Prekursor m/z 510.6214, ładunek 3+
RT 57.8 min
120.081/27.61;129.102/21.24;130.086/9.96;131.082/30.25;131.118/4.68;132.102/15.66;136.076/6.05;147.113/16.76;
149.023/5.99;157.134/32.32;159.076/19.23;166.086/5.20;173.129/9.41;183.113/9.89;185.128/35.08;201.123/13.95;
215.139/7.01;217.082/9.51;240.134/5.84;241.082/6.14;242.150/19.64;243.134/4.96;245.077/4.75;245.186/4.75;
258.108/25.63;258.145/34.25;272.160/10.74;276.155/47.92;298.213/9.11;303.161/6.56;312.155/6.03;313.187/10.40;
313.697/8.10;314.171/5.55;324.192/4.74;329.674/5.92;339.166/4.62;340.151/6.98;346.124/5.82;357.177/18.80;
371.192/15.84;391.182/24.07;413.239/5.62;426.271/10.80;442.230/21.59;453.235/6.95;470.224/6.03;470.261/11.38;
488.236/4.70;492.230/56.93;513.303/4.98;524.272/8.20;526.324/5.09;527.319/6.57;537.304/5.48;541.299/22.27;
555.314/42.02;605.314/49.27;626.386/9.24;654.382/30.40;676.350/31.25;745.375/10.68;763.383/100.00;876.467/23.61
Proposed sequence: LAIQEVISALTDEK 99%
Precursor mass error: +4.9 ppm
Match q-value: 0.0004
Source protein: Acetate kinase (ackA, O52594)
Order not fixed by the main ion series: L1-A2
Fragment ions: 763.383 y7+ | 492.230 y4+ | 605.314 y5+ | 276.155 y2+ | 555.314 b5+ | 185.128 b2+ | 258.145 y2-H2O+ | 157.134 a2+ | 676.350 y6+ | 654.382 b6+ | 131.082 SA-CO internal | 258.108 QE internal | 391.182 y3+ | 876.467 y8+ | 442.230 AIQE internal | 129.102 y1-H2O+ | 242.150 IQ internal | 159.076 SA internal | 357.177 QEV internal | 147.113 y1+ | 371.192 IQE internal | 201.123 IS internal | 470.261 IQEV internal | 426.271 b4+ | 272.160 ISA internal | 745.375 y7-H2O+ | 313.187 AIQ internal | 130.086 y1-NH3+ | 183.113 IS-H2O internal | 217.082 TD internal | 173.129 IS-CO internal | 626.386 a6+ | 298.213 b3+ | 215.139 LT internal | 527.319 a5+ | 303.161 y5++ | 329.674 y6-H2O++ | 346.124 TDE internal | 537.304 b5-H2O+ | 245.077 DE internal | 339.166 QEV-H2O internal

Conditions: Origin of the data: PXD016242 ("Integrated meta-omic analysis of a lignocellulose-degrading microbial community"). Sample conditions: organism: SEM1b microbial consortium (Ruminiclostridium thermocellum, Coprothermobacter proteolyticus, Methanothermobacter thermautotrophicus and others); material: cells from culture; medium: spruce cellulose medium; time: 38 h. Proteolysis: trypsin. Recorded with HCD fragmentation (instrument: Q Exactive).